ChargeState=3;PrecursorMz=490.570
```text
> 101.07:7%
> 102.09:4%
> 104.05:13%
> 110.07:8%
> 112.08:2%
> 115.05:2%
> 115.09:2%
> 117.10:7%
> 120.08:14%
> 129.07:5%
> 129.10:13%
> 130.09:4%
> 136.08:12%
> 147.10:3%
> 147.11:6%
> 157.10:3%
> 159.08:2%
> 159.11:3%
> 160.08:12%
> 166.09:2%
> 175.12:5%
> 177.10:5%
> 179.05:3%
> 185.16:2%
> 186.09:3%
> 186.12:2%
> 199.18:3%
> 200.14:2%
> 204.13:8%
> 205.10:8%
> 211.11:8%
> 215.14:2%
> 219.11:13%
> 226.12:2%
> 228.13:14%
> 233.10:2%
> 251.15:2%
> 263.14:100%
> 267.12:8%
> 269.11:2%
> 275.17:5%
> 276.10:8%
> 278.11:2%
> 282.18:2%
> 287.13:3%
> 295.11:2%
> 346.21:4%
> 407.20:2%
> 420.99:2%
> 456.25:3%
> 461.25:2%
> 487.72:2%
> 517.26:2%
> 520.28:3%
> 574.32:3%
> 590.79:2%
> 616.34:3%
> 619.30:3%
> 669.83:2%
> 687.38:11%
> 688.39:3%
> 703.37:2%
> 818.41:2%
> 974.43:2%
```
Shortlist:
- MTGFSDKEEVAAGK: firm
Calculated mass: 1468.6868 Da; Explained intensity: 24%; Measured neutral mass: 1468.688 Da; Residues whose order the peaks leave open: S5-K7, E9-V10
Peak identities:
```text
> 101.07:7% (?)
> 102.09:4% (?)
> 104.05:13% (immonium M)
> 110.07:8% (?)
> 112.08:2% (?)
> 115.05:2% (?)
> 115.09:2% (?)
> 117.10:7% (?)
> 120.08:14% (immonium F)
> 129.07:5% (?)
> 129.10:13% (y1-H2O)
> 130.09:4% (y1-NH3)
> 136.08:12% (?)
> 147.10:3% (?)
> 147.11:6% (y1)
> 157.10:3% (?)
> 159.08:2% (?)
> 159.11:3% (?)
> 160.08:12% (?)
> 166.09:2% (?)
> 175.12:5% (?)
> 177.10:5% (?)
> 179.05:3% (?)
> 185.16:2% (?)
> 186.09:3% (?)
> 186.12:2% (y2-H2O)
> 199.18:3% (?)
> 200.14:2% (?)
> 204.13:8% (y2)
> 205.10:8% (a2)
> 211.11:8% (?)
> 215.14:2% (?)
> 219.11:13% (?)
> 226.12:2% (?)
> 228.13:14% (?)
> 233.10:2% (b2)
> 251.15:2% (?)
> 263.14:100% (?)
> 267.12:8% (?)
> 269.11:2% (?)
> 275.17:5% (y3)
> 276.10:8% (?)
> 278.11:2% (?)
> 282.18:2% (?)
> 287.13:3% (?)
> 295.11:2% (?)
> 346.21:4% (y4)
> 407.20:2% (?)
> 420.99:2% (?)
> 456.25:3% (?)
> 461.25:2% (?)
> 487.72:2% (?)
> 517.26:2% (y10++)
> 520.28:3% (?)
> 574.32:3% (y6)
> 590.79:2% (y11++)
> 616.34:3% (?)
> 619.30:3% (y12++)
> 669.83:2% (y13++)
> 687.38:11% (?)
> 688.39:3% (?)
> 703.37:2% (y7)
> 818.41:2% (?)
> 974.43:2% (?)
```

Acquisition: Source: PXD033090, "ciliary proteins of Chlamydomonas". The sample originates from Chlamydomonas reinhardtii. Experimental condition: strain: 21gr (CC-1690, mt+); genotype: wild type; material: cilia. The proteins underwent trypsin digestion. Instrument: Q Exactive HF; fragmentation: HCD.